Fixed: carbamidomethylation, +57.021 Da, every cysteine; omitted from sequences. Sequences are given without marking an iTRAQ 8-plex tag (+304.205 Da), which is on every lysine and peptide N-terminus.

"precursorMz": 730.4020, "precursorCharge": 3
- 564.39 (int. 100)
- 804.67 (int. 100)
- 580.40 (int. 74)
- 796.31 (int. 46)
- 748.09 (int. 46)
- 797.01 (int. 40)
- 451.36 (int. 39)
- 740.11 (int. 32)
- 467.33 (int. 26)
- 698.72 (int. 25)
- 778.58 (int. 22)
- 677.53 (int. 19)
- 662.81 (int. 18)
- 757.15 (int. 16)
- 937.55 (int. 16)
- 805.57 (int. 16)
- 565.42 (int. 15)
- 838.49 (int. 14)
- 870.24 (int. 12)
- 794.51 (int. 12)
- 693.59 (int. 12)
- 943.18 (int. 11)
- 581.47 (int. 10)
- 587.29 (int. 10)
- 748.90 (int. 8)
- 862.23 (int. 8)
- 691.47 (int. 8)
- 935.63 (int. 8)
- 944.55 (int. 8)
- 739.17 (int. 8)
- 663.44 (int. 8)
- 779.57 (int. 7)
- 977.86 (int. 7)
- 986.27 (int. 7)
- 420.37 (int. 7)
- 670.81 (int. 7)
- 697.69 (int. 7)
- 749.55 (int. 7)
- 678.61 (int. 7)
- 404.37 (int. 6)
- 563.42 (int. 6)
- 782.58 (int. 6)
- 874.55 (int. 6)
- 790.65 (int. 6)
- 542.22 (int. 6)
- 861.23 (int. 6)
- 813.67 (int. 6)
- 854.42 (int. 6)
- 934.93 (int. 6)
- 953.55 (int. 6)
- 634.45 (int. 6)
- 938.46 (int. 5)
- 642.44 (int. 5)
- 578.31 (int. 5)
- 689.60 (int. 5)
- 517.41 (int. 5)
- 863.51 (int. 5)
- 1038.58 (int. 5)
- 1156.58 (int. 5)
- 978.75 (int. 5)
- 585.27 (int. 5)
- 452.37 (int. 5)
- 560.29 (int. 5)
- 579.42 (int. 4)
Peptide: DASLM[+31.9898]VTNDGATILK (0.90)
Error: -1.3 ppm; Bond coverage: 11 of 14; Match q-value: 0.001; Protein match: T-complex protein 1 subunit beta (Cct2, Q5XIM9); Position in protein: 58-72; Neutral mass: 2188.184 Da; Order not shown by the fragments: A2-S3, T7-D9
Fragment matches: 451.36 -> y1 +K, 564.39 -> y2 +L, 677.53 -> y3 +I, 778.58 -> y4 +T, 420.37 -> b1 +D, 578.31 -> b3 +AS, 691.47 -> b4 +L, 854.42 -> b5 +M[+31.9898], 953.55 -> b6 +V, 642.44 -> b9 2+ +TND, 670.81 -> b10 2+ +G, 757.15 -> b12 2+ +AT, 870.24 -> b14 2+ +IL, 748.09 -> b12-H2O 2+, 804.67 -> b13-H2O 2+, 452.37 -> y1 isotope, 565.42 -> y2 isotope, 678.61 -> y3 isotope, 779.57 -> y4 isotope

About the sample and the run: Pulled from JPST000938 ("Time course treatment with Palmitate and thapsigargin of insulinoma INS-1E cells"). The sample under study is from Rattus rattus. Digested with trypsin. Instrument and fragmentation method: LTQ Orbitrap Velos, CID. Fragment masses are of low resolution, good to about 0.5 m/z.